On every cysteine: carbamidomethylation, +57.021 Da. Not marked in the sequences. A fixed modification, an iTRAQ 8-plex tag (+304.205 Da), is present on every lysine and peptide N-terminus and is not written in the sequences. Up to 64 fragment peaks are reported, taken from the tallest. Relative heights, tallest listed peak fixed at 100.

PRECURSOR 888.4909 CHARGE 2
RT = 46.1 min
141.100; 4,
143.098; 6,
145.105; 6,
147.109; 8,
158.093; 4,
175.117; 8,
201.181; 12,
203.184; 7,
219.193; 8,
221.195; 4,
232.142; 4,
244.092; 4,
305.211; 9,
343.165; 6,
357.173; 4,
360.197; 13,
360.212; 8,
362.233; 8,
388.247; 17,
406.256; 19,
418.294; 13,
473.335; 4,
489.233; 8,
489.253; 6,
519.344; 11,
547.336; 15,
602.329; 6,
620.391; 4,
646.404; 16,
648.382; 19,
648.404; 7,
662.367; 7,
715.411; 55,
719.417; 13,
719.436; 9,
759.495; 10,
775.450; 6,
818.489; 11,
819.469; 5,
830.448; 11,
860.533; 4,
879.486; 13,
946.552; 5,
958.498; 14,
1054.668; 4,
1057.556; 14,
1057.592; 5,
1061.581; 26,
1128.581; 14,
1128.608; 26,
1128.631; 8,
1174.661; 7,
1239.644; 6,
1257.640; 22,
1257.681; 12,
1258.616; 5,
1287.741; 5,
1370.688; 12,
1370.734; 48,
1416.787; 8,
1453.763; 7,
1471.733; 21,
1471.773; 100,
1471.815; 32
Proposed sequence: TLEAVQDLLEQGR
Confidence: 0.99
Calculated mass: 1774.9732 Da
Matched intensity: 48%
Source protein: Fatty acid synthase (Fasn, P19096)
Neutral mass: 1774.967 Da
Marked peaks: {"y1": 175.117, "y2": 232.142, "y3": 360.197, "y4": 489.233, "y5": 602.329, "y6": 715.411, "y7": 830.448, "y8": 958.498, "y9": 1057.556, "y10": 1128.608, "y11": 1257.640, "y12": 1370.734, "b1": 406.256, "b2": 519.344, "b3": 648.382, "b4": 719.417, "b5": 818.489, "b6": 946.552, "b7": 1061.581, "b8": 1174.661, "b9": 1287.741, "b10": 1416.787, "y1-NH3": 158.093, "y11-H2O": 1239.644, "a3": 620.391, "precursor-H2O^2": 879.486, "internal QD": 244.092, "whole tag": 305.211}

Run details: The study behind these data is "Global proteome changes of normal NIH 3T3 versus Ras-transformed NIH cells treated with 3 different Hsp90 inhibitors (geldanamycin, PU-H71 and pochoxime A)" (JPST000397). Organism of origin: Mus musculus. Experimental condition: material: cultured fibroblast cells; time: 24 h treatment; medium: DMEM with 10% fetal bovine serum; mixed in run: normal NIH-3T3 and Ras-transformed NIH-3T3 cells treated with vehicle (DMSO), geldanamycin, PU-H71 or pochoxime A. The digest was prepared with trypsin. The instrument was TripleTOF 5600.